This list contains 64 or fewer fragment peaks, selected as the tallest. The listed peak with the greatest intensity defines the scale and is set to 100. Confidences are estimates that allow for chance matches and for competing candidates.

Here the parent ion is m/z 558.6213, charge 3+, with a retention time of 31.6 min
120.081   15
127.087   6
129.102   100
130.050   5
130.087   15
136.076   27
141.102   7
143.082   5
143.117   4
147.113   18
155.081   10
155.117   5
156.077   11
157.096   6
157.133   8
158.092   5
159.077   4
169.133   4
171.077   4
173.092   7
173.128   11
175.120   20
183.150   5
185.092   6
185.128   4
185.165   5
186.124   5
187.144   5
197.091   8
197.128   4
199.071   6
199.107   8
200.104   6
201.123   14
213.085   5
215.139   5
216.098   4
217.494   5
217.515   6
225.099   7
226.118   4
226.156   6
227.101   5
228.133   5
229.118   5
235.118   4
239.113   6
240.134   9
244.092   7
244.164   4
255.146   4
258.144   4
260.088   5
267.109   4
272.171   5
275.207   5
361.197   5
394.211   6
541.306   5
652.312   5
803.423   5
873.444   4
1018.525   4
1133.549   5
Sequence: IAQDLDSQYVHEKK
Posterior probability: 90%
Alternative assignments: none close
Molecular formula: C73H116N20O25; Monoisotopic mass: 1672.8420 Da; Matched intensity: 36%; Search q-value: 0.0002; Neutral mass: 1672.842 Da; Residues the ladder does not order: I1-A2, Q3-L5, S7-V10, H11-E12
Fragment ions: 129.102: y1-H2O, 130.087: y1-NH3, 136.076: Imm-Y, 147.113: y1, 157.133: a2, 185.128: b2, 275.207: y2, 541.306: b5, 1018.525: y8, 1133.549: b10

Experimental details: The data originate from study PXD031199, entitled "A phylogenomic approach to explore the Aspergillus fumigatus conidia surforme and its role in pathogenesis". Sample details: material: conidial surface peptides (trypsin shaving); medium: potato dextrose agar. Digestion: trypsin. Measured on Q Exactive HF.